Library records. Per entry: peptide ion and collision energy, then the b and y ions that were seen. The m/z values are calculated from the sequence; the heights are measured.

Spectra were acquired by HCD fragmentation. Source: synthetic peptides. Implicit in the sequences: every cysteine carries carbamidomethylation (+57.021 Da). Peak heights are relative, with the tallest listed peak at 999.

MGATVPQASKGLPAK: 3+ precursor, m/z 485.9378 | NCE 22
189.069	120 <b2>
260.106	80 <b3>
315.203	20 <y3>
361.154	20 <b4>
460.222	20 <b5>
485.308	10 <y5>
498.795	380 <y10++>
548.330	110 <y11++>
598.854	210 <y12++>
634.372	260 <y13++>
662.883	999 <y14++>
771.472	10 <y8>
996.584	110 <y10>

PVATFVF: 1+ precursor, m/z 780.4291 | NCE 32
166.086	30 <y1>
197.128	699 <b2>
265.155	170 <y2>
268.166	999 <b3>
369.213	809 <b4>
412.223	50 <y3>
516.282	609 <b5>
615.350	210 <b6>

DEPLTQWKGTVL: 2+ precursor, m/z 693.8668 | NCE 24
132.102	20 <y1>
231.170	60 <y2>
245.077	80 <b2>
342.130	60 <b3>
455.214	40 <b4>
517.334	30 <y5>
556.261	40 <b5>
571.832	999 <y10++>
578.785	30 <b10++>
628.320	40 <b11++>
684.320	20 <b6>
703.414	70 <y6>
831.472	50 <y7>
870.399	10 <b7>
932.520	90 <y8>
1045.604	20 <y9>
1142.657	50 <y10>
1156.563	40 <b10>